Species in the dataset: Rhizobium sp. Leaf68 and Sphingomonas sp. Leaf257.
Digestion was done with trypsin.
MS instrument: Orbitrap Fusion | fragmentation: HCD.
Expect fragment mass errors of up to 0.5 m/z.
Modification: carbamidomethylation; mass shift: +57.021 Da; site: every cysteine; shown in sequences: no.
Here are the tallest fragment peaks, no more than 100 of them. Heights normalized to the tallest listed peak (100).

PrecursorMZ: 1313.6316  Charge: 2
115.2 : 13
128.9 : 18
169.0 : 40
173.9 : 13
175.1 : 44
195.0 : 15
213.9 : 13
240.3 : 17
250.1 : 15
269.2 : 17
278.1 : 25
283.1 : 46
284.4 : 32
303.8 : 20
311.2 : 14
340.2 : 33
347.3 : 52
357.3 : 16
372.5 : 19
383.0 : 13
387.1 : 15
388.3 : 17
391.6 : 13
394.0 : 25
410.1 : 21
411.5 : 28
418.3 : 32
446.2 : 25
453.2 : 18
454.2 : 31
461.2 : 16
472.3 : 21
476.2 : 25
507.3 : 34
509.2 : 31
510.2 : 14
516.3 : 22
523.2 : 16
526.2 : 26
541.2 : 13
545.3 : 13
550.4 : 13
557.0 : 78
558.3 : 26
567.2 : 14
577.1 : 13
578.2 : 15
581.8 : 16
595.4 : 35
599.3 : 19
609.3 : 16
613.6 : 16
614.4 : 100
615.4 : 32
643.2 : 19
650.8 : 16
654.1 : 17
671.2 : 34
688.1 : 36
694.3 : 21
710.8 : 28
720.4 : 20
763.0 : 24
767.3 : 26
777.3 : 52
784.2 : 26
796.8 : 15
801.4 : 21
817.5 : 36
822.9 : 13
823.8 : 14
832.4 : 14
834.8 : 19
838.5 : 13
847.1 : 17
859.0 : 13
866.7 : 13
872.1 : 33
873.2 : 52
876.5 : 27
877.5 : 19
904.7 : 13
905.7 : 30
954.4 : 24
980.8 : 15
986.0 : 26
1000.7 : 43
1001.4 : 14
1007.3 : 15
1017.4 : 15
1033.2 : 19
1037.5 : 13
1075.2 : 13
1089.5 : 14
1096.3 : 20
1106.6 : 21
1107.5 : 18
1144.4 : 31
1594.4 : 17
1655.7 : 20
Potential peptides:
1) YNPANGALAVEADAYSNQYGPITAR (almost certain, 99%)
PTMs: none | Precursor mass error: +1.0 ppm | Bond coverage: 12 of 24 | Observed mass: 2625.249 Da
Fragment ions:
y1	175.1
y3	347.3
y5	557.0
y6	614.4
y7	777.3
y10	1106.6
y15	1655.7
b2	278.1
b4	446.2
b7	688.1
b8	801.4
b9	872.1
y9-H2O	1001.4
y10-NH3	1089.5
b6-H2O	599.3
b8-NH3	784.2
b10-NH3	954.4
a2	250.1
b7-NH3 or y12(2+)	671.2
y6 13C	615.4
y10 13C	1107.5